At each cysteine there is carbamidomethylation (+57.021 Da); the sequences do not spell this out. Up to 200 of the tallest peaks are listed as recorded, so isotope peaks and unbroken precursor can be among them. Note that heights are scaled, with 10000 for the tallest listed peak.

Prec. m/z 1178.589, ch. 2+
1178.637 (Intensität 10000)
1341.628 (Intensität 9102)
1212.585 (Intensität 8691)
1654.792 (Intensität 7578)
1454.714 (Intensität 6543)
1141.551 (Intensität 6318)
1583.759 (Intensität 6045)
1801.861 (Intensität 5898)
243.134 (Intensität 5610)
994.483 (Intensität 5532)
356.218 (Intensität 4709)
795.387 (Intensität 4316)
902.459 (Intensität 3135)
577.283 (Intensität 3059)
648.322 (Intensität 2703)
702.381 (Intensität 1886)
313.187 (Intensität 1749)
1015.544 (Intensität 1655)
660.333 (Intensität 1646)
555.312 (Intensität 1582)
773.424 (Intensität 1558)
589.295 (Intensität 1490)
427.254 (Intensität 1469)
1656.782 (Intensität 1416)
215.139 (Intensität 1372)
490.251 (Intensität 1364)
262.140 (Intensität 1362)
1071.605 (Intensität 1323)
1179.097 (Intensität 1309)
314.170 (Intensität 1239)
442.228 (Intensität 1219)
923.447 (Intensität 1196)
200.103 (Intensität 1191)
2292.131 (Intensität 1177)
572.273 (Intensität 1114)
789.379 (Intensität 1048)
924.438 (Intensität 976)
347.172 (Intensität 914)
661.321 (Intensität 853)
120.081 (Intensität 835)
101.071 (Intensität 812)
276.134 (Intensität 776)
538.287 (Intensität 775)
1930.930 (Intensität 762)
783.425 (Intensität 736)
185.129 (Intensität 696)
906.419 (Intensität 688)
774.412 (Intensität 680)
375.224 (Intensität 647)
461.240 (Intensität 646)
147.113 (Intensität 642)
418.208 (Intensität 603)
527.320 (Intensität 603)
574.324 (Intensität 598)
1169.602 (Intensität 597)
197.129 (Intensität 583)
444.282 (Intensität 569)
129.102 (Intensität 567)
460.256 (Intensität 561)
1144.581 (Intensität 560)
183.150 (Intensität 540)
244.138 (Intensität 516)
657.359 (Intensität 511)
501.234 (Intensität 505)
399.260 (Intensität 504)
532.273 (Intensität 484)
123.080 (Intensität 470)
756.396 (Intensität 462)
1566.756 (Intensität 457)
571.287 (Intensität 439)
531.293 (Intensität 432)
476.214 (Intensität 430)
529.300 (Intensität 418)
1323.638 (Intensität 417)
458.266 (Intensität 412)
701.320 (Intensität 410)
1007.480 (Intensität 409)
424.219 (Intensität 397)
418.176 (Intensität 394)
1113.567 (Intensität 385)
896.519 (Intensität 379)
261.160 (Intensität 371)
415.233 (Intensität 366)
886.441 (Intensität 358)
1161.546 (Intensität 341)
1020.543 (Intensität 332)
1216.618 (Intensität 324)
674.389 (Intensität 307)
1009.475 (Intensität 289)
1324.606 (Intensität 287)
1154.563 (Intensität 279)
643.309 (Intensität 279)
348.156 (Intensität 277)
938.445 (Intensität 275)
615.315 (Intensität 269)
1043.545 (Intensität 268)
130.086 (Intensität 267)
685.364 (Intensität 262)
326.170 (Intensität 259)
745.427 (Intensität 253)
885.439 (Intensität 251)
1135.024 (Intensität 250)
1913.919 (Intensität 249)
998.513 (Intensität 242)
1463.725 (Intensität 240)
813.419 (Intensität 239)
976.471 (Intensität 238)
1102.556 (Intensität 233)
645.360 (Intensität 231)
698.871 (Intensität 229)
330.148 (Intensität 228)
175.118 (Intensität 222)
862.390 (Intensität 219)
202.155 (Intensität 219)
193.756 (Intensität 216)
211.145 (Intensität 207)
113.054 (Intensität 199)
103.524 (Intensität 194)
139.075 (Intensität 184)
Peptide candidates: {"LELAQFAELEAFAQFASDLDK": "99%"}
Chemical formula: C108H162N24O35 | Calculated monoisotopic mass: 2355.1634 Da | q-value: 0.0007
Ion assignments: 147.113 [y1], 262.140 [y2], 375.224 [y3], 490.251 [y4], 577.283 [y5], 648.322 [y6], 795.387 [y7], 923.447 [y8], 994.483 [y9], 1141.551 [y10], 1212.585 [y11], 1341.628 [y12], 1454.714 [y13], 1583.759 [y14], 1654.792 [y15], 1801.861 [y16], 243.134 [b2], 356.218 [b3], 427.254 [b4], 555.312 [b5], 702.381 [b6], 773.424 [b7], 902.459 [b8], 1015.544 [b9], 1144.581 [b10], 129.102 [y1-H2O], 130.086 [y1-NH3], 906.419 [y8-NH3], 976.471 [y9-H2O], 1324.606 [y12-NH3], 538.287 [b5-NH3], 756.396 [b7-NH3], 885.439 [b8-NH3], 998.513 [b9-NH3], 215.139 [a2], 399.260 [a4], 527.320 [a5], 674.389 [a6], 745.427 [a7], 185.129 [int(LA)], 200.103 [int(AQ)], 276.134 [int(QF)], 313.187 [int(LAQ)], 314.170 [int(ELA)], 347.172 [int(AQF)], 348.156 [int(FAE)], 418.208 [int(AQFA)], 442.228 [int(ELAQ)], 460.256 [int(LAQF)], 461.240 [int(FAEL)], 476.214 [int(QFAE)], 101.071 [Imm-Q], 120.081 [Imm-F], 244.138 [b2+i]

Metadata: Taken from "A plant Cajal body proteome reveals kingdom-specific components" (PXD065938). Taxon: Nicotiana benthamiana. Sample details: material: leaf nuclear fractions and isolated Cajal bodies; extract: fluorescence-activated sorted nuclei and particles, crosslink reversed; method: label-free, Orbitrap Exploris 480, top20 HCD; pooled peak list. Enzyme: trypsin. Multiply charged fragments may be listed at their singly charged m/z, since the data were charge-deconvoluted.